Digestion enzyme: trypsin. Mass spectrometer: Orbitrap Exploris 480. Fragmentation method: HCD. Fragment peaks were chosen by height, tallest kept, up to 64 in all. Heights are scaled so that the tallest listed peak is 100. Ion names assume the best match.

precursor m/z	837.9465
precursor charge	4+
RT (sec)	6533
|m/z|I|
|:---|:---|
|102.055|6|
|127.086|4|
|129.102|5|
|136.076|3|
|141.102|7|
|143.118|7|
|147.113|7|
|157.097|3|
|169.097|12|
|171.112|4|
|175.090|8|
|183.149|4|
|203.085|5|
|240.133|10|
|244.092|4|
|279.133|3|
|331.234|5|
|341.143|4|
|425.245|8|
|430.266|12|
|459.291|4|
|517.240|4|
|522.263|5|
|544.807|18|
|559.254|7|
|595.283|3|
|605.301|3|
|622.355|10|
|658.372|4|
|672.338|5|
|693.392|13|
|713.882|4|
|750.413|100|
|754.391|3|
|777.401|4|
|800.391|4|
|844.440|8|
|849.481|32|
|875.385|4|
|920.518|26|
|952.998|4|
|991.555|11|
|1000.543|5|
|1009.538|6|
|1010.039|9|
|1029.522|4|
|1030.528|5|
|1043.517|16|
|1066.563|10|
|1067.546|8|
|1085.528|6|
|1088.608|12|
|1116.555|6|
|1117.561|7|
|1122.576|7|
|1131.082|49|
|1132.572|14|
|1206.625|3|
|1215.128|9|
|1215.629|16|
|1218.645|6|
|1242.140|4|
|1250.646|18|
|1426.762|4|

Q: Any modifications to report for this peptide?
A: No, none to report.

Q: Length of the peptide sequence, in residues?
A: Its length is 31 residues.

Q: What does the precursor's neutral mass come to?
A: With 1.00728 as the proton mass, (m/z − 1.00728) × 4 = 3347.757 Da.

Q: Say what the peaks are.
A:
147.113 → y1 +K
331.234 → y3 +AL
459.291 → y4 +Q
622.355 → y5 +Y
693.392 → y6 +A
750.413 → y7 +G
849.481 → y8 +V
425.245 → y8++
920.518 → y9 +A
991.555 → y10 +A
1088.608 → y11 +P
544.807 → y11++
203.085 → b2 +AM
559.254 → b5 +ENL
672.338 → b6 +L
800.391 → b7 +Q
1043.517 → b9 +KD
522.263 → b9++
777.401 → b14++
952.998 → b17++ +IHT
1009.538 → b18++ +I
1066.563 → b19++ +N
1131.082 → b20++ +E
754.391 → b20+++
1215.128 → b22++ +PA
1250.646 → b23++ +A
1030.528 → b29+++
129.102 → y1-H2O
1426.762 → y14-H2O
713.882 → y14-H2O++
605.301 → b11-H2O++
1000.543 → b18-H2O++
1206.625 → b22-NH3++
1242.140 → b23-NH3++
175.090 → a2
141.102 → int(PA-CO)
143.118 → int(AV-CO)
169.097 → int(PA)
171.112 → int(AV)
240.133 → int(PAA)
244.092 → int(EN)
341.143 → int(NEP)
102.055 → imm(E)
136.076 → imm(Y)
1010.039 → b18++ isotope
1215.629 → b22++ isotope

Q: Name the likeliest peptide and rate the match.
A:
1. AMENLLQKDPSINVIHTINEPAAVGAYQALK | 0.99
Probable second peptide in the scan: GVGYGTPDQPLPIVSGQDAEVPSVK (3+), giving b2 157.097, y4 430.266, y6 658.372, y8 844.440, b9 875.385, y10 1029.522, b11 1085.528, y11 1116.555